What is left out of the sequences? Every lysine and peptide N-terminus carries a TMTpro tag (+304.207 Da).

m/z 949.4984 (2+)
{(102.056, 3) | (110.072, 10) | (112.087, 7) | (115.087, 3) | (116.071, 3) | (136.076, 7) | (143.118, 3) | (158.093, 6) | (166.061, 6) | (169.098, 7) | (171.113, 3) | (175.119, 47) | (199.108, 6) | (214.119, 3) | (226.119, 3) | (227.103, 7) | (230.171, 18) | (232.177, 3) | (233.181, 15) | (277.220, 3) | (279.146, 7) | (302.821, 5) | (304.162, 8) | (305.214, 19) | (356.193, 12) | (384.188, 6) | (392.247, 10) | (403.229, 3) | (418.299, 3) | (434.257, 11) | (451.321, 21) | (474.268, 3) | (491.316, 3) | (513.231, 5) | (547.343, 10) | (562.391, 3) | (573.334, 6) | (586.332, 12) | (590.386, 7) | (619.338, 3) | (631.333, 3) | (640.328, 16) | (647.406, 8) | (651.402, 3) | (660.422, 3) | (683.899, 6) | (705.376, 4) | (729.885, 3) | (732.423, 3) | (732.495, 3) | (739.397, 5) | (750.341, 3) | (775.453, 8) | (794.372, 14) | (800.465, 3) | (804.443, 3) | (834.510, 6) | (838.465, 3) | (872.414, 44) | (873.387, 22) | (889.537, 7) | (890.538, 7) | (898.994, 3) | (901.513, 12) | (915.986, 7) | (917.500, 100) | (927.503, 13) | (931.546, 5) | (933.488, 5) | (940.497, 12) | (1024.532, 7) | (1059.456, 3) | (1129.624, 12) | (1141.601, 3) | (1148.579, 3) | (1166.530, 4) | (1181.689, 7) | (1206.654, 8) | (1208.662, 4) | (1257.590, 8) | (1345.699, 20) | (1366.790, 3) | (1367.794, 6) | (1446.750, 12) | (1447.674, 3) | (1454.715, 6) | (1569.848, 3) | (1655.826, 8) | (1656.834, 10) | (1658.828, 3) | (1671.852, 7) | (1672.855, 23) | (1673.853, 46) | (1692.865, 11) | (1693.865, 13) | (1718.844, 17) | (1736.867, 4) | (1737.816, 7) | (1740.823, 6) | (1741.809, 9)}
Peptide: M(ox)TSEVETNIVAVER
Reliability: 0.99
PTMs: oxidation on M1
Molecular formula: C73[13C]7H137N19[15N]2O29S
Precursor error: +1.9 ppm
Backbone bonds with an ion: 11 of 13
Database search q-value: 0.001
Neutral mass: 1896.982 Da
Stretches of unproven order: V5-E6, N8-I9
Fragment ions: imm. E (102.056), imm. R-NH3 (112.087), y1-NH3 (158.093), y1 (175.119), y2 (304.162), intact tag (305.214), y3 (403.229), y4 (474.268), y5 (573.334), b3 (640.328), b4-CH4SO (705.376), y7 (800.465), b5-CH4SO (804.443), y8 (901.513), precursor-CH4SO²⁺ (917.500), b6-CH4SO (933.488), precursor-H2O²⁺ (940.497), y10 (1129.624), b8-CH4SO (1148.579), y12 (1345.699), y13 (1446.750)

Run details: The sample was prepared from Mus musculus. The sample: run type: fraction series; material: liver; fraction: 15. Peptides were generated by digestion with trypsin. For these measurements the instrument was Orbitrap Exploris 480 and fragmentation was done by HCD.